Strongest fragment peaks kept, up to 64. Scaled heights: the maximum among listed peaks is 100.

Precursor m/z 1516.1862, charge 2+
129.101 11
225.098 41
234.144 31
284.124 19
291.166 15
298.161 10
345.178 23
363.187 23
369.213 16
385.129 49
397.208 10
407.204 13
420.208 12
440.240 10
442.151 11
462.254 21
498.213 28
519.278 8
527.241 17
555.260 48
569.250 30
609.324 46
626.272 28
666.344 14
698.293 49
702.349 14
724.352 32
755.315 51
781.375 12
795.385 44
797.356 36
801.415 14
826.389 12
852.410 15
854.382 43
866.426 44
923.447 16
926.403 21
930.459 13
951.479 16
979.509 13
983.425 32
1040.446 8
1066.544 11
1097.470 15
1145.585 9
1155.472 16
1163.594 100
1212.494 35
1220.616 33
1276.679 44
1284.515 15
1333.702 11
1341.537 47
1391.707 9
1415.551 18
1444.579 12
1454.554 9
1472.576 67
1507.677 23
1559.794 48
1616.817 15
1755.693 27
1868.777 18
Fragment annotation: 234.14 is y2, 363.19 is y3, 462.25 is y4, 609.32 is y5, 724.35 is y6, 795.39 is y7, 866.43 is y8, 979.51 is y9, 1066.54 is y10, 1163.59 is y11, 1276.68 is y12, 1391.71 is y13, 1559.79 is y15, 225.10 is b2, 385.13 is b3, 498.21 is b4, 569.25 is b5, 755.32 is b6, 854.38 is b7, 983.43 is b8, 1097.47 is b9, 1212.49 is b10, 1341.54 is b11, 1472.58 is b12, 1755.69 is b15, 1868.78 is b16, 129.10 is y1-H2O, 345.18 is y3-H2O, 1145.59 is y11-H2O, 1454.55 is b12-H2O, 826.39 is a7, 1444.58 is a12, 1507.68 is parent-NH3^2+, 284.12 is internal-PAD, 369.21 is internal-PSLA, 397.21 is internal-PADL
Proposed sequence: SHC(+57.02)IAE(+57.02)VENDEMPADLPSLAADFVESK [less likely, 35%] / SHC(+57.02)IAEVE(+57.02)NDEMPADLPSLAADFVESK [less likely, 15%] / SHC(+57.02)IAEVEND(+57.02)EMPADLPSLAADFVESK [less likely, 10%] / SHC(+57.02)IAEVENDE(+57.02)MPADLPSLAADFVESK [less likely, 5%]
Precursor neutral mass: 3030.358 Da

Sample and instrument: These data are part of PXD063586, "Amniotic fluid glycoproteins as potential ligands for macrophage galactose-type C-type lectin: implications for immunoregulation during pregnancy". Organism(s): Homo sapiens. Experimental condition: material: amniotic fluid. Peptides were generated by digestion with trypsin. Run on Orbitrap Exploris 480.